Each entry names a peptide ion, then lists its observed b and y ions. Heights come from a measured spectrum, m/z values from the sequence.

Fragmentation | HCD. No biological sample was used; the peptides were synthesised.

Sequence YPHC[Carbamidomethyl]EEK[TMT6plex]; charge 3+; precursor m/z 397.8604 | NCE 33
MZ=376.28, rel=100, assignment=y1
MZ=466.23, rel=70, assignment=y5++
MZ=505.32, rel=36, assignment=y2
MZ=514.76, rel=47, assignment=y6++
MZ=634.36, rel=26, assignment=y3
MZ=794.39, rel=69, assignment=y4
MZ=931.45, rel=5, assignment=y5

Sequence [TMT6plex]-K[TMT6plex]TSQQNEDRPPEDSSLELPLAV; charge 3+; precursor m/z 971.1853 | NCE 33
MZ=118.09, rel=1, assignment=y1
MZ=189.12, rel=7, assignment=y2
MZ=302.21, rel=4, assignment=y3
MZ=399.26, rel=37, assignment=y4
MZ=452.29, rel=2, assignment=b4++
MZ=512.34, rel=5, assignment=y5
MZ=516.32, rel=2, assignment=b5++
MZ=573.34, rel=1, assignment=b6++
MZ=587.43, rel=4, assignment=b1
MZ=637.86, rel=2, assignment=b7++
MZ=695.37, rel=7, assignment=b8++
MZ=773.42, rel=8, assignment=b9++
MZ=935.00, rel=2, assignment=b12++
MZ=992.51, rel=21, assignment=b13++
MZ=1036.03, rel=1, assignment=b14++
MZ=1079.54, rel=8, assignment=b15++
MZ=1136.08, rel=11, assignment=b16++
MZ=1200.61, rel=100, assignment=b17++
MZ=1257.15, rel=46, assignment=b18++
MZ=1274.71, rel=1, assignment=b7
MZ=1305.67, rel=1, assignment=b19++
MZ=1362.22, rel=1, assignment=b20++
MZ=1389.74, rel=5, assignment=b8

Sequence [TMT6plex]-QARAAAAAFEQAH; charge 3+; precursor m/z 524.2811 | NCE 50
MZ=120.08, rel=61, assignment=immonium F
MZ=156.08, rel=100, assignment=y1
MZ=227.11, rel=11, assignment=y2
MZ=293.19, rel=7, assignment=b3++
MZ=358.23, rel=11, assignment=b1
MZ=364.22, rel=4, assignment=b5++
MZ=399.74, rel=15, assignment=b6++
MZ=429.27, rel=7, assignment=b2
MZ=435.26, rel=39, assignment=b7++
MZ=470.78, rel=27, assignment=b8++
MZ=544.31, rel=6, assignment=b9++
MZ=585.37, rel=2, assignment=b3
MZ=608.84, rel=2, assignment=b10++
MZ=727.44, rel=1, assignment=b5
MZ=798.48, rel=4, assignment=b6
MZ=869.52, rel=8, assignment=b7
MZ=940.55, rel=8, assignment=b8
MZ=1087.62, rel=1, assignment=b9

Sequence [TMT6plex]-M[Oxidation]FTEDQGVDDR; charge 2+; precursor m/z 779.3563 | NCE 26
MZ=175.12, rel=45, assignment=y1
MZ=290.15, rel=100, assignment=y2
MZ=377.21, rel=11, assignment=b1
MZ=405.17, rel=5, assignment=y3
MZ=524.27, rel=4, assignment=b2
MZ=561.26, rel=3, assignment=y5
MZ=625.32, rel=2, assignment=b3
MZ=689.32, rel=70, assignment=y6
MZ=754.36, rel=7, assignment=b4
MZ=804.35, rel=12, assignment=y7
MZ=869.39, rel=52, assignment=b5
MZ=997.45, rel=5, assignment=b6
MZ=1034.44, rel=5, assignment=y9
MZ=1054.47, rel=3, assignment=b7
MZ=1153.54, rel=6, assignment=b8
MZ=1181.51, rel=10, assignment=y10
MZ=1268.57, rel=39, assignment=b9
MZ=1383.59, rel=16, assignment=b10

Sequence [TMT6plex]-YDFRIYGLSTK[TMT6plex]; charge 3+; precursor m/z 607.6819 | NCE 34
MZ=376.28, rel=8, assignment=y1
MZ=393.23, rel=3, assignment=b1
MZ=406.22, rel=8, assignment=b4++
MZ=477.32, rel=5, assignment=y2
MZ=508.26, rel=56, assignment=b2
MZ=564.36, rel=13, assignment=y3
MZ=657.39, rel=100, assignment=y9++
MZ=677.44, rel=3, assignment=y4
MZ=714.91, rel=3, assignment=y10++
MZ=734.46, rel=8, assignment=y5
MZ=897.52, rel=3, assignment=y6
MZ=1010.61, rel=3, assignment=y7

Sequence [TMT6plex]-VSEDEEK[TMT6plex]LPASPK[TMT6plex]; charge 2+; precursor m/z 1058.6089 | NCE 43
MZ=329.24, rel=33, assignment=b1
MZ=376.28, rel=36, assignment=y1
MZ=416.27, rel=15, assignment=b2
MZ=473.33, rel=100, assignment=y2
MZ=545.31, rel=11, assignment=b3
MZ=560.36, rel=25, assignment=y3
MZ=631.40, rel=6, assignment=y4
MZ=638.35, rel=14, assignment=b7++
MZ=660.34, rel=46, assignment=b4
MZ=694.89, rel=5, assignment=b8++
MZ=728.45, rel=45, assignment=y5
MZ=789.38, rel=20, assignment=b5
MZ=841.53, rel=7, assignment=y6
MZ=918.43, rel=24, assignment=b6
MZ=1275.68, rel=14, assignment=b7
MZ=1388.77, rel=4, assignment=b8
MZ=1485.82, rel=2, assignment=b9

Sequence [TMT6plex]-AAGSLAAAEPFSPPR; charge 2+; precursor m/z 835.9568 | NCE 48
MZ=175.12, rel=54, assignment=y1
MZ=272.17, rel=17, assignment=y2
MZ=301.21, rel=80, assignment=b1
MZ=369.22, rel=44, assignment=y3
MZ=372.24, rel=44, assignment=b2
MZ=429.27, rel=38, assignment=b3
MZ=456.26, rel=15, assignment=y4
MZ=516.30, rel=88, assignment=b4
MZ=629.38, rel=75, assignment=b5
MZ=700.42, rel=100, assignment=b6
MZ=771.46, rel=50, assignment=b7
MZ=842.49, rel=19, assignment=b8
MZ=900.46, rel=4, assignment=y8
MZ=971.54, rel=19, assignment=b9
MZ=1042.53, rel=6, assignment=y10
MZ=1155.62, rel=2, assignment=y11

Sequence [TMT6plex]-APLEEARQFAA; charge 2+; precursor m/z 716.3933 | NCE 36
MZ=161.09, rel=3, assignment=y2
MZ=301.21, rel=65, assignment=b1
MZ=308.16, rel=1, assignment=y3
MZ=398.26, rel=3, assignment=b2
MZ=498.79, rel=18, assignment=b7++
MZ=511.34, rel=11, assignment=b3
MZ=562.82, rel=4, assignment=b8++
MZ=566.29, rel=2, assignment=y10++
MZ=592.32, rel=7, assignment=y5
MZ=636.35, rel=8, assignment=b9++
MZ=640.39, rel=24, assignment=b4
MZ=663.36, rel=38, assignment=y6
MZ=671.87, rel=9, assignment=b10++
MZ=769.43, rel=31, assignment=b5
MZ=792.40, rel=15, assignment=y7
MZ=840.47, rel=12, assignment=b6
MZ=921.44, rel=9, assignment=y8
MZ=996.57, rel=2, assignment=b7
MZ=1034.53, rel=8, assignment=y9
MZ=1131.58, rel=100, assignment=y10

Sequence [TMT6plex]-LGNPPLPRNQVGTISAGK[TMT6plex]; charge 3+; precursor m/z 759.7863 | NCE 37
MZ=343.25, rel=40, assignment=b1
MZ=376.28, rel=15, assignment=y1
MZ=400.28, rel=25, assignment=b2
MZ=433.30, rel=28, assignment=y2
MZ=504.33, rel=18, assignment=y3
MZ=514.32, rel=100, assignment=b3
MZ=537.83, rel=10, assignment=b8++
MZ=591.37, rel=42, assignment=y4
MZ=594.86, rel=3, assignment=b9++
MZ=611.37, rel=8, assignment=b4
MZ=658.89, rel=7, assignment=b10++
MZ=704.45, rel=10, assignment=y5
MZ=708.42, rel=5, assignment=b5
MZ=728.93, rel=13, assignment=y12++
MZ=736.93, rel=3, assignment=b12++
MZ=785.47, rel=2, assignment=y13++
MZ=787.45, rel=8, assignment=b13++
MZ=805.50, rel=7, assignment=y6
MZ=821.51, rel=28, assignment=b6
MZ=833.99, rel=10, assignment=y14++
MZ=844.00, rel=5, assignment=b14++
MZ=862.52, rel=20, assignment=y7
MZ=882.52, rel=53, assignment=y15++
MZ=887.51, rel=5, assignment=b15++
MZ=923.03, rel=2, assignment=b16++
MZ=939.54, rel=5, assignment=y16++
MZ=951.54, rel=2, assignment=b17++
MZ=961.59, rel=7, assignment=y8
MZ=968.05, rel=25, assignment=y17++
MZ=1089.65, rel=2, assignment=y9
MZ=1203.69, rel=3, assignment=y10

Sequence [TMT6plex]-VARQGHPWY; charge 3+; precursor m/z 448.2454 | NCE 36
MZ=182.08, rel=4, assignment=y1
MZ=278.69, rel=4, assignment=b3++
MZ=329.24, rel=4, assignment=b1
MZ=342.72, rel=2, assignment=b4++
MZ=368.16, rel=4, assignment=y2
MZ=371.23, rel=14, assignment=b5++
MZ=400.28, rel=2, assignment=b2
MZ=439.76, rel=100, assignment=b6++
MZ=465.21, rel=3, assignment=y3
MZ=488.29, rel=9, assignment=b7++
MZ=556.38, rel=2, assignment=b3
MZ=741.46, rel=12, assignment=b5
MZ=878.52, rel=3, assignment=b6

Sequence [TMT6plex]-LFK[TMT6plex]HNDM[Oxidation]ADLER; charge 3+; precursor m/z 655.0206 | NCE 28
MZ=175.12, rel=53, assignment=y1
MZ=343.25, rel=14, assignment=b1
MZ=417.25, rel=74, assignment=y3
MZ=424.29, rel=17, assignment=b3++
MZ=490.32, rel=5, assignment=b2
MZ=492.82, rel=19, assignment=b4++
MZ=532.27, rel=5, assignment=y4
MZ=549.84, rel=16, assignment=b5++
MZ=603.31, rel=12, assignment=y5
MZ=607.36, rel=100, assignment=b6++
MZ=680.88, rel=5, assignment=b7++
MZ=716.39, rel=5, assignment=b8++
MZ=737.37, rel=6, assignment=y10++
MZ=750.35, rel=22, assignment=y6
MZ=773.91, rel=71, assignment=b9++
MZ=810.90, rel=10, assignment=y11++
MZ=830.45, rel=10, assignment=b10++
MZ=894.97, rel=30, assignment=b11++
MZ=979.41, rel=5, assignment=y8

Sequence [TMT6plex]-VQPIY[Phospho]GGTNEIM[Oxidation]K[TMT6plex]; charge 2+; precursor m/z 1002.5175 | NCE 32
MZ=329.24, rel=54, assignment=b1
MZ=376.28, rel=19, assignment=y1
MZ=457.30, rel=100, assignment=b2
MZ=523.31, rel=9, assignment=y2
MZ=554.35, rel=3, assignment=b3
MZ=636.40, rel=5, assignment=y3
MZ=667.43, rel=11, assignment=b4
MZ=765.44, rel=2, assignment=y4
MZ=774.37, rel=3, assignment=y11++
MZ=838.40, rel=1, assignment=y12++
MZ=879.48, rel=2, assignment=y5
MZ=910.46, rel=6, assignment=b5
MZ=967.49, rel=2, assignment=b6
MZ=980.53, rel=3, assignment=y6
MZ=1037.55, rel=1, assignment=y7
MZ=1094.57, rel=4, assignment=y8
MZ=1239.60, rel=2, assignment=b9
MZ=1337.60, rel=2, assignment=y9
MZ=1368.64, rel=3, assignment=b10
MZ=1481.72, rel=3, assignment=b11
MZ=1547.74, rel=7, assignment=y11

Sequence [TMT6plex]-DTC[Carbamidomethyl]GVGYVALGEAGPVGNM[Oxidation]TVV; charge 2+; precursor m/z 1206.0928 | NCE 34
MZ=345.20, rel=17, assignment=b1
MZ=446.24, rel=11, assignment=b2
MZ=606.28, rel=14, assignment=b3
MZ=663.30, rel=25, assignment=b4
MZ=735.37, rel=6, assignment=y7
MZ=762.37, rel=54, assignment=b5
MZ=819.39, rel=38, assignment=b6
MZ=832.42, rel=12, assignment=y8
MZ=889.44, rel=16, assignment=y9
MZ=982.45, rel=95, assignment=b7
MZ=1081.52, rel=88, assignment=b8
MZ=1152.56, rel=100, assignment=b9
MZ=1265.64, rel=62, assignment=b10
MZ=1322.66, rel=16, assignment=b11
MZ=1451.70, rel=35, assignment=b12
MZ=1522.74, rel=27, assignment=b13
MZ=1579.76, rel=21, assignment=b14
MZ=1775.88, rel=7, assignment=b16

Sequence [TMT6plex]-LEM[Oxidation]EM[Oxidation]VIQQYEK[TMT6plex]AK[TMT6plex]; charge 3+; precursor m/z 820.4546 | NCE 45
MZ=343.25, rel=76, assignment=b1
MZ=376.28, rel=63, assignment=y1
MZ=402.79, rel=15, assignment=y3++
MZ=447.31, rel=48, assignment=y2
MZ=467.31, rel=6, assignment=y4++
MZ=472.30, rel=100, assignment=b2
MZ=548.84, rel=10, assignment=y5++
MZ=612.87, rel=10, assignment=y6++
MZ=619.33, rel=14, assignment=b3
MZ=676.90, rel=13, assignment=y7++
MZ=748.37, rel=30, assignment=b4
MZ=782.98, rel=4, assignment=y9++
MZ=804.57, rel=24, assignment=y3
MZ=895.41, rel=7, assignment=b5
MZ=933.61, rel=21, assignment=y4
MZ=994.48, rel=5, assignment=b6
MZ=1096.68, rel=26, assignment=y5
MZ=1224.74, rel=16, assignment=y6
MZ=1352.79, rel=13, assignment=y7
MZ=1465.88, rel=5, assignment=y8